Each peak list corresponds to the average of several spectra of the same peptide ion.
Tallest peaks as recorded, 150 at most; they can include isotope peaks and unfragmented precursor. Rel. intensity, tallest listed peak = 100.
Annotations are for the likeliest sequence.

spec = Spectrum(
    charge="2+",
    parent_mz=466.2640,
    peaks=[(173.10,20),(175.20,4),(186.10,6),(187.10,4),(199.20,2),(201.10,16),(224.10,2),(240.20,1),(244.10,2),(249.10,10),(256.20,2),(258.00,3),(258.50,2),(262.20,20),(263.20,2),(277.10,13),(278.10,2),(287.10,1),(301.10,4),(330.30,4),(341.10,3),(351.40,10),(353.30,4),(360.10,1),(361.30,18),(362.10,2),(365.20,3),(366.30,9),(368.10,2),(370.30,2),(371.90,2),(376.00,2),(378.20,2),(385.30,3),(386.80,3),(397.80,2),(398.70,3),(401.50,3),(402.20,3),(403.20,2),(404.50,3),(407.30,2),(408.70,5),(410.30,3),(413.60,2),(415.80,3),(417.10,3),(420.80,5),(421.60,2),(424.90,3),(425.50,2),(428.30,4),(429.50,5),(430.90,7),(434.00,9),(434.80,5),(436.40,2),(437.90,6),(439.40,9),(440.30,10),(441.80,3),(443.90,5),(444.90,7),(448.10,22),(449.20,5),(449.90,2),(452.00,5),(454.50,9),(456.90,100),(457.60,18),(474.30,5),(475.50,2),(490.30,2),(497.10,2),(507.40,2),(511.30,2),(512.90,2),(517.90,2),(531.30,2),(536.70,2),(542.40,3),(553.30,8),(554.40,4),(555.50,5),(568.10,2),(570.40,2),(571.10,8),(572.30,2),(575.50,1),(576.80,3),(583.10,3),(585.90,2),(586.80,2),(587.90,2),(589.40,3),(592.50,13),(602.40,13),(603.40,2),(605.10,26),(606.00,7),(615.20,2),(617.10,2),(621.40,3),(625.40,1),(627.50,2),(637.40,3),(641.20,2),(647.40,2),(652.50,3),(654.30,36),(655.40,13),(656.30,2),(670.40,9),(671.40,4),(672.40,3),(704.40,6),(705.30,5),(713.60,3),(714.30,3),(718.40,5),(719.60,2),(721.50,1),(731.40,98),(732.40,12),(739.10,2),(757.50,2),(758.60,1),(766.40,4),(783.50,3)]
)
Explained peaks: 173.10: a2, 175.20: y1, 201.10: b2, 262.20: y2, 361.30: y3, 362.10: y3 13C, 366.30: y6^2, 440.30: b4-H2O, 456.90: precursor-H2O^2, 474.30: y4, 553.30: b5-H2O, 602.40: y5, 603.40: y5 13C, 670.40: b6, 671.40: b6 13C, 731.40: y6, 732.40: y6 13C, 757.50: b7
Plausible peptides:
1) TVEQLVSR [99%]
Mods: none
Monoisotopic mass: 930.5134 Da
Explained intensity: 42%
Cleavages seen: 6 of 7

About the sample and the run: The material is from Schizosaccharomyces pombe. The spectra were recorded with CID fragmentation. Expect fragment mass errors of up to 0.5 m/z.